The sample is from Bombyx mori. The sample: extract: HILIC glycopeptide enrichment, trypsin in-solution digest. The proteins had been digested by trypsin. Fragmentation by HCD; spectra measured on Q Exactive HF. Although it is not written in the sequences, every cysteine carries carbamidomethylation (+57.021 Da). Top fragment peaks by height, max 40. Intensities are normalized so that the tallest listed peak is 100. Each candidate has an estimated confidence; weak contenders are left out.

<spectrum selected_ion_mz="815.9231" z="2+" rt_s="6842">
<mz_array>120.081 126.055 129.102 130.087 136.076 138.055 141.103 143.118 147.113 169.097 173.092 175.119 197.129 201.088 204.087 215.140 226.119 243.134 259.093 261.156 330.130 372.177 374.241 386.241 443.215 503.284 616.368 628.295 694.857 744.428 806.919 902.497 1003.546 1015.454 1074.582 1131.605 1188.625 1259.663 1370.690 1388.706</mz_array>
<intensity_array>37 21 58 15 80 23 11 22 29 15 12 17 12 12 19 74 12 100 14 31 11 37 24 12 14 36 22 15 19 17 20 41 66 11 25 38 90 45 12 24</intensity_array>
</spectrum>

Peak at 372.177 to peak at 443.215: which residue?
Between the peaks lies a gap of 71.038, matching alanine (A), for which the residue mass is 71.037.

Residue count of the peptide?
16 residues long.

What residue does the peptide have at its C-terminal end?
Lysine [K].

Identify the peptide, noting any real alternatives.
LEEAGGATSAQIELNK
Confidence: 0.99

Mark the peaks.
y1-H2O 129.102
y1-NH3 130.087
y1 147.113
internal AT 173.092
internal EA 201.088
a2 215.140
b2 243.134
internal EE 259.093
y2 261.156
internal EEA 330.130
b3 372.177
y3 374.241
b4 443.215
y4 503.284
y5 616.368
b7 628.295
y14²⁺ 694.857
y6 744.428
p-H2O²⁺ 806.919
y8 902.497
y9 1003.546
y10 1074.582
y11 1131.605
y12 1188.625
y13 1259.663
b14 1370.690
y14 1388.706